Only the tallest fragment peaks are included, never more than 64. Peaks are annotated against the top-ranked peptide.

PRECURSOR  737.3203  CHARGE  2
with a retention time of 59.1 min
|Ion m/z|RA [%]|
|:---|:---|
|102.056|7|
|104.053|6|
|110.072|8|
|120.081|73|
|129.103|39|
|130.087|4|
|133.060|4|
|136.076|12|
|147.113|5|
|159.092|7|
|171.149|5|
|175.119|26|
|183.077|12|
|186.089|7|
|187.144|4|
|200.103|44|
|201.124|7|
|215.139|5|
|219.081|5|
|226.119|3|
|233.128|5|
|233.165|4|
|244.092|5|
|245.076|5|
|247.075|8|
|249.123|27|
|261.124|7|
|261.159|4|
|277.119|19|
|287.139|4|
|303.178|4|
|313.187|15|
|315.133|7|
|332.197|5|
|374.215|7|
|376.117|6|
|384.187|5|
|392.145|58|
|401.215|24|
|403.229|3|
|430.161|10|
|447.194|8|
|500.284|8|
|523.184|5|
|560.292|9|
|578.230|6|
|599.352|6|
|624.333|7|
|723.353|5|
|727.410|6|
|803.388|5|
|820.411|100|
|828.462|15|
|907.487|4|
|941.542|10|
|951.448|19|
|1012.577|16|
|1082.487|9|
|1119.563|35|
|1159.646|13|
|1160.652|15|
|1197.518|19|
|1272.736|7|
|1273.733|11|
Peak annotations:
* 175.119 = y_1+
* 303.178 = y_2+
* 374.215 = y_3+
* 560.292 = y_4+
* 723.353 = y_5+
* 820.411 = y_6+
* 951.448 = y_7+
* 1082.487 = y_8+
* 1197.518 = y_9+
* 277.119 = b_2+
* 392.145 = b_3+
* 523.184 = b_4+
* 803.388 = y_6-NH3+
* 249.123 = a_2+
* 200.103 = internal AQ
* 219.081 = internal DM-CO
* 233.128 = internal PY-CO
* 245.076 = internal ED
* 247.075 = internal DM
* 261.124 = internal PY
* 376.117 = internal EDM
* 102.056 = imm(E)
* 104.053 = imm(M)
* 120.081 = imm(F)
* 136.076 = imm(Y)
* 159.092 = imm(W)
Top hit: FEDMMPYWAQR
Chance of being right: 99%
Other candidates: -
Elemental formula: C67H92N16O18S2 | Error: +3.0 ppm | Bond coverage: 9 of 10 | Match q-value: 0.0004 | Precursor neutral mass: 1472.626 Da | Cleavage: one end was not made by the enzyme | Order not fixed by the main ion series: F1-E2

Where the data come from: Protein cleavage by trypsin. Which fragmentation method? HCD.